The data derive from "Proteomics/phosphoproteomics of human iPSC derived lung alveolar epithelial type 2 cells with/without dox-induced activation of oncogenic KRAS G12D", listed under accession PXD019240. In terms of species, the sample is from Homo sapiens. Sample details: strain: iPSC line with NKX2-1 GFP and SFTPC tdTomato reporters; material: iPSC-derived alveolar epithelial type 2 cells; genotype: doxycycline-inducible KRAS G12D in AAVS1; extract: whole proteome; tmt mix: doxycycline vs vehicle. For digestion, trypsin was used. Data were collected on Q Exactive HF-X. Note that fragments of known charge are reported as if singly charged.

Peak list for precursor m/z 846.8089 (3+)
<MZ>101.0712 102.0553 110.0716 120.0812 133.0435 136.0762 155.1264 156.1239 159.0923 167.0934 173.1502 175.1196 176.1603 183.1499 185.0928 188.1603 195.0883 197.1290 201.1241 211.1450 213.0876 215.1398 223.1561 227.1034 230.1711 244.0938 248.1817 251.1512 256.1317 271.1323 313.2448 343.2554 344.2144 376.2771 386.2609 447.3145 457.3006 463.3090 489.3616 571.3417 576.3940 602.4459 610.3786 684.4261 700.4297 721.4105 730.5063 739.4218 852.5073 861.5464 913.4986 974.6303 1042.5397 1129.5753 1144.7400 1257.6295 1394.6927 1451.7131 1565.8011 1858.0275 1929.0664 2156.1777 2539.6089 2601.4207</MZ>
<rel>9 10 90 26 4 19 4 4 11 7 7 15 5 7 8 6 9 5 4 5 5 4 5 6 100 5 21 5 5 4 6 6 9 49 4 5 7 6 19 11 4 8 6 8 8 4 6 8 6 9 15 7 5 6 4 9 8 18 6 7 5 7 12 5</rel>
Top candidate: [TMT6plex]-NLNLNDESQHGLLMQLLK[TMT6plex]
Conf.: near certain, 99%
Modifications: a TMT 6/10/11-plex tag on the N-terminus and a TMT 6/10/11-plex tag on K18 | Chemical formula: C105[13C]8H190N28[15N]2O33S | Calculated monoisotopic mass: 2537.4041 Da | Explained intensity: 59% | Protein match: Exportin-7 (XPO7, Q9UIA9) | Residues: 204-221 | Protein's organism: Homo sapiens | Precursor neutral mass: 2537.405 Da
Annotation: 230.1711 = tag ion; 110.0716 = imm H; 376.2771 = y1+; 489.3616 = y2+; 1451.7131 = b11+; 913.4986 = b6+; 571.3417 = b3+; 102.0553 = imm E; 1257.6295 = b9+; 101.0712 = imm Q; 861.5464 = y5+; 344.2144 = b1+; 195.0883 = internal-HG; 602.4459 = y3+; 1394.6927 = b10+; 684.4261 = b4+; 457.3006 = b2+; 167.0934 = internal-HG-CO; 974.6303 = y6+; 730.5063 = y4+; 1129.5753 = b8+; 1042.5397 = b7+; 1144.7400 = y8+